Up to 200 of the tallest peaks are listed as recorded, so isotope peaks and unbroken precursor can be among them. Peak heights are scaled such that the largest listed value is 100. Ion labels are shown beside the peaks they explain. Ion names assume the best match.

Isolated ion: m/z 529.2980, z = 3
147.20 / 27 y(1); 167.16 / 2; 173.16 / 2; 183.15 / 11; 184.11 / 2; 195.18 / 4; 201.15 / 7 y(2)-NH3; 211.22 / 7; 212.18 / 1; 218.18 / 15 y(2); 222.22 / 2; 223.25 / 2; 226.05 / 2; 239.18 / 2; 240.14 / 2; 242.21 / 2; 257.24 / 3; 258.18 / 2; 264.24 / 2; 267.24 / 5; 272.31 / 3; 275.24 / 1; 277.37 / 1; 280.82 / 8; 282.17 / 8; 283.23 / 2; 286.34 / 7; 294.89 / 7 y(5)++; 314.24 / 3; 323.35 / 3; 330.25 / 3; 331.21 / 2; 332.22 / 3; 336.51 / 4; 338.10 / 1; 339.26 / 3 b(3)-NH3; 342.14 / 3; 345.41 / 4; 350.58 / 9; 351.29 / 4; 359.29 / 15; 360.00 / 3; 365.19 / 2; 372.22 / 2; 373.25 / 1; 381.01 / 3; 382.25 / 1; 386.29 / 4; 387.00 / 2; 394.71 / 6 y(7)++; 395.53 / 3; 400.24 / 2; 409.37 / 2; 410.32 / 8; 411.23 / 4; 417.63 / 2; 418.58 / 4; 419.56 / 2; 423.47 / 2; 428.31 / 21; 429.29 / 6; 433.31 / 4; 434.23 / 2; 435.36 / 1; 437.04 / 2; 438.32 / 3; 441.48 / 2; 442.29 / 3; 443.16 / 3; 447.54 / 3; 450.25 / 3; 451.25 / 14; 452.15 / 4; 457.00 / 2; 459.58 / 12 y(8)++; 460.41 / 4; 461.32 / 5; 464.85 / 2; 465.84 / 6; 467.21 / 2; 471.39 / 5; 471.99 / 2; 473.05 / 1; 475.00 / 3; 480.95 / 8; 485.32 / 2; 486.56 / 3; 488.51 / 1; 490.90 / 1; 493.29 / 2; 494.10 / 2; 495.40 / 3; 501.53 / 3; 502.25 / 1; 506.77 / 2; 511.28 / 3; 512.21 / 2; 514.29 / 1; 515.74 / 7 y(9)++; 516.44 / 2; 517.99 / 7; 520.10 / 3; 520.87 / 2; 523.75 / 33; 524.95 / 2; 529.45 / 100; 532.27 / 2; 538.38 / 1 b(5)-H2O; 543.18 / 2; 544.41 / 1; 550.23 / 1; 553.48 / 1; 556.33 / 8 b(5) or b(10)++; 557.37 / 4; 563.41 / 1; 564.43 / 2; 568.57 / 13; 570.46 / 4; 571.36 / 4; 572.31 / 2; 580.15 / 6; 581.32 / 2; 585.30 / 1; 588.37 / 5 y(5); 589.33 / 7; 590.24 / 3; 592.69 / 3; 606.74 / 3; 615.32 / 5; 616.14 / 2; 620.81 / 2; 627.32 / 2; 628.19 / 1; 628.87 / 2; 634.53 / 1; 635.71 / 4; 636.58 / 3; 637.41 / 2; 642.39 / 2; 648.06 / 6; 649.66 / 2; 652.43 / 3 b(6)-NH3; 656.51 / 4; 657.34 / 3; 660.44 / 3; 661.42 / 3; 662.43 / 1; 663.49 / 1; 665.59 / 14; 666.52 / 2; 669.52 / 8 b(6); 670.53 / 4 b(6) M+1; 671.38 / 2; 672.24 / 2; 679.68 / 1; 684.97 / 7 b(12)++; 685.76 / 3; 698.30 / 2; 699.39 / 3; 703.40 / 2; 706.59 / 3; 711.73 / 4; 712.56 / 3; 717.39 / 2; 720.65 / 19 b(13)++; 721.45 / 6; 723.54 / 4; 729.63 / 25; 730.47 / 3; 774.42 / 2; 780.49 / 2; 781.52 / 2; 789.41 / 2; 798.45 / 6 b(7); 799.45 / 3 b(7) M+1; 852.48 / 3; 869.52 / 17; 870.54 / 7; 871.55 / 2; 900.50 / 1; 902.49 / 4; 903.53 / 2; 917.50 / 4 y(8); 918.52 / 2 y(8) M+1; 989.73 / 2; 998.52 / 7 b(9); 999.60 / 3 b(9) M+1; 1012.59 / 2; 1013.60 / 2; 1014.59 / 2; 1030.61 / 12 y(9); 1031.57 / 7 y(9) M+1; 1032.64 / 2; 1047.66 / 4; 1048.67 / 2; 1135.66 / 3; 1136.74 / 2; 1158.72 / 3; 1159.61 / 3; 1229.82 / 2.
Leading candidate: NKLAELEEALQ[+0.9840]KAK 98%
Mods: deamidation on Q11
Calculated mass: 1584.8723 Da
Precursor error: -0.1 ppm
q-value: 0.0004
Protein match: Keratin, type II cytoskeletal 5 (KRT5, P13647)
Position in protein: 430-443
Species: Homo sapiens
Observed mass: 1584.872 Da
Order taken from the database: N1-E5, E8-A9, L10-K12

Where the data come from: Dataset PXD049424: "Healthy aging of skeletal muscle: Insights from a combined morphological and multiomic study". The sample originates from Homo sapiens. Sample details: material: skeletal muscle biopsy; clinical group: healthy (no neuromuscular disorder); extract: whole tissue protein lysate, tryptic digest. Peptides were generated by digestion with trypsin. Acquisition: HCD on Orbitrap Fusion Lumos. Expect fragment mass errors of up to 0.5 m/z.